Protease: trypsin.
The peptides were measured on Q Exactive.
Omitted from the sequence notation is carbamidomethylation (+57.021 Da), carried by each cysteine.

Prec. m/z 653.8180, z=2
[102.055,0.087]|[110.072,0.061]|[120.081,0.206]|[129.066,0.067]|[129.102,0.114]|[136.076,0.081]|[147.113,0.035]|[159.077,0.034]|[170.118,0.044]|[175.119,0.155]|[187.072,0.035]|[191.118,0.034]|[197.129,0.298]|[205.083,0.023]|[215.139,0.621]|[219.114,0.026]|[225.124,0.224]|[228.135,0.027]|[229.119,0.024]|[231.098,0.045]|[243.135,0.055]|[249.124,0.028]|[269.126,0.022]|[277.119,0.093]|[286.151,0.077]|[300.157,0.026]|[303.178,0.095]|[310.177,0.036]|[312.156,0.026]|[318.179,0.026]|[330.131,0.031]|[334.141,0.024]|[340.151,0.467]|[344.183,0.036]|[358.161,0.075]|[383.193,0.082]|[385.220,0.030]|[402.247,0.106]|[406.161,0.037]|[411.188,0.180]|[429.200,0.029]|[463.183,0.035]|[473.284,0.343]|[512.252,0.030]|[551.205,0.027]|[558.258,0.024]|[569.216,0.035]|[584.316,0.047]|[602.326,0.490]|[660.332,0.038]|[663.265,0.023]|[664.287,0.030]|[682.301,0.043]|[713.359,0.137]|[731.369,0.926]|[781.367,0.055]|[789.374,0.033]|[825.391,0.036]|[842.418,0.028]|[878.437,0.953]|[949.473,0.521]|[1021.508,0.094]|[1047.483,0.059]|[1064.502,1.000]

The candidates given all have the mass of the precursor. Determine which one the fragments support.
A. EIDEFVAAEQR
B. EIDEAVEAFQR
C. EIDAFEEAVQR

C = EIDAFEEAVQR. Matches among the b and y ions: 6 for A, 6 for B and 12 for C.

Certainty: 99%
Explained peaks:
ion	m/z
a(1)	102.055
imm F	120.081
y(1)	175.119
internal AF-CO	191.118
a(2)	215.139
internal AF	219.114
b(2)-H2O	225.124
internal VQ	228.135
internal ID	229.119
b(2)	243.135
internal FE-CO	249.124
internal FE	277.119
y(2)-NH3	286.151
internal IDA	300.157
y(2)	303.178
internal EEA	330.131
internal DAF	334.141
b(3)-H2O	340.151
b(3)	358.161
y(3)-NH3	385.220
y(3)	402.247
internal FEE	406.161
b(4)-H2O	411.188
b(4)	429.200
internal DAFE	463.183
y(4)	473.284
b(5)-H2O	558.258
y(5)-H2O	584.316
y(5)	602.326
y(6)-H2O	713.359
y(6)	731.369
y(7)	878.437
y(8)	949.473
y(9)-NH3	1047.483
y(9)	1064.502
Apparently also in the isolation window: EGNHMLVLNYEDNLGNK, charge 3, m/z 653.98; its peaks: y(1) 147.113, b(2) 187.072, y(3) 318.179, b(5) 569.216, y(6) 660.332, b(6) 682.301, b(7) 781.367, y(7) 789.374